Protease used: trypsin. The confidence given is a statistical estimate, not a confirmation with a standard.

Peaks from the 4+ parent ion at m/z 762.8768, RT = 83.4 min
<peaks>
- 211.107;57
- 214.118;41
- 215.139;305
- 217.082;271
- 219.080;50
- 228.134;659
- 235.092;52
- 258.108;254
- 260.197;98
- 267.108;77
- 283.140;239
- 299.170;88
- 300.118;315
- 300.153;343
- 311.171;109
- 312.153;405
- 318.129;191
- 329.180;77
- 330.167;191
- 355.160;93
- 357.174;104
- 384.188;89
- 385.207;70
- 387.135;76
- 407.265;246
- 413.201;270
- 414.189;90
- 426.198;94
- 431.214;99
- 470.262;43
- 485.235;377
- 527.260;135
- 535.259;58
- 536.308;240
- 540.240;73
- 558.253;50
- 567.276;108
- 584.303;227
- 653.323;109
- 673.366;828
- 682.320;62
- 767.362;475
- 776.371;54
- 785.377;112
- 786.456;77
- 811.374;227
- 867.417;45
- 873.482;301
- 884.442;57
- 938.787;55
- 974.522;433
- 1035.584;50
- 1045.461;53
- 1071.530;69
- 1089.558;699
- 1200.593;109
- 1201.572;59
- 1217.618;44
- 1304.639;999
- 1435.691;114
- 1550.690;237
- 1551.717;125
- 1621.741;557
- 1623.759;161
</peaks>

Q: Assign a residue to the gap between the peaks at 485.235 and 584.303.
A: Subtraction gives 99.068, which matches the residue mass of valine (V) (99.068).

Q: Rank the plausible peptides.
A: NIADAVNSVLTDTIADMSQDTSIHEFIK
Probability correct: 99%

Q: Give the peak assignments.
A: y2 at 260.197 | y3 at 407.265 | y4 at 536.308 | y5 at 673.366 | y6 at 786.456 | y7 at 873.482 | y8 at 974.522 | y9 at 1089.558 | y10 at 1217.618 | y11 at 1304.639 | y12 at 1435.691 | y14 at 1621.741 | y14^2 at 811.374 | b2 at 228.134 | b3 at 299.170 | b5 at 485.235 | b6 at 584.303 | b8 at 785.377 | b9 at 884.442 | y9-18 at 1071.530 | y10-17 at 1200.593 | b2-17 at 211.107 | b6-17 at 567.276 | b8-18 at 767.362 | b9-17 at 867.417 | internal VN at 214.118 | internal LT at 215.139 | internal TD at 217.082 | internal MS at 219.080 | internal ADA at 258.108 | internal HE at 267.108 | internal TDT-18 at 300.118 | internal IAD at 300.153 | internal LTD-18 at 312.153 | internal TDT at 318.129 | internal LTD at 330.167 | internal ADAV at 357.174 | internal LTDT at 431.214 | internal IHEF at 527.260

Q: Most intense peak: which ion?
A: m/z 1304.639 is assigned as y11, that is, the last 11 residues (SQDTSIHEFIK), charge 1+.

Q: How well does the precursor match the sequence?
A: The calculated m/z equals 762.8762; accordingly, the error equals +0.8 ppm.